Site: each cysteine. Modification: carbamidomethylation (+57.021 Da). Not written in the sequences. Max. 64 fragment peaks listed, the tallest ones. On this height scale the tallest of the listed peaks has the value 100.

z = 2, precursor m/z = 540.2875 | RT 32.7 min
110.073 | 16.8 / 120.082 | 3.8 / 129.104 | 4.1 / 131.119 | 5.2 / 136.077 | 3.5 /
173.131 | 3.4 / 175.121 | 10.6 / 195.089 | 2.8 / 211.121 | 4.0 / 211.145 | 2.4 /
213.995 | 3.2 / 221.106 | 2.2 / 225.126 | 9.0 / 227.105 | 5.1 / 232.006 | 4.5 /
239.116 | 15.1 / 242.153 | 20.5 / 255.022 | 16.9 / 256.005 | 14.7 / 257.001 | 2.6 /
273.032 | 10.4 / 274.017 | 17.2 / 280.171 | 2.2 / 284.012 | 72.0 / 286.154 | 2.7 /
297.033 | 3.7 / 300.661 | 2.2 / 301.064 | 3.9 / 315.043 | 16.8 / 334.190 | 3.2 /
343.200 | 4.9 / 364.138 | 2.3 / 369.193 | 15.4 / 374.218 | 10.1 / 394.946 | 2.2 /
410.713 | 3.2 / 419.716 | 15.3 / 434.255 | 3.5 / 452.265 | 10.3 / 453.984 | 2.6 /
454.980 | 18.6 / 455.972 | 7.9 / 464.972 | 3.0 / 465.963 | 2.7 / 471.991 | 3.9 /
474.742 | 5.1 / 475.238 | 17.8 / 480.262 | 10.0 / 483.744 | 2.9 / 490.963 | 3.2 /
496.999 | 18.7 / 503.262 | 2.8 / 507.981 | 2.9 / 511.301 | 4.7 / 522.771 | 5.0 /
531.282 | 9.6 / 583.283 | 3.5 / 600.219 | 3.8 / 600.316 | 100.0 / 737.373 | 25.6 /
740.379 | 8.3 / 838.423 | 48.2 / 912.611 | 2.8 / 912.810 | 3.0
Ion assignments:
175.121,y1
374.218,y3
503.262,y4
600.316,y5
300.661,y5++
737.373,y6
369.193,y6++
838.423,y7
419.716,y7++
483.744,y8++
242.153,b2
343.200,b3
480.262,b4
286.154,y2-NH3
583.283,y5-NH3
410.713,y7-H2O++
474.742,y8-H2O++
475.238,y8-NH3++
225.126,b2-NH3
452.265,a4
531.282,precursor-H2O++
211.121,int(TH-CO)
221.106,int(TH-H2O)
227.105,int(PE)
239.116,int(TH)
110.073,imm(H)
ID: LQTHPEAQR
Confidence: 0.99
Mods: none
Elemental formula: C45H74N16O15
Precursor mass error: +7.9 ppm
Intensity explained: 56%
Backbone bonds with an ion: 7 of 8
From protein: FLYWCH family member 2 (FLYWCH2, Q96CP2)

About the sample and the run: The sample analysed here came from Homo sapiens. Peptide fragmentation: HCD.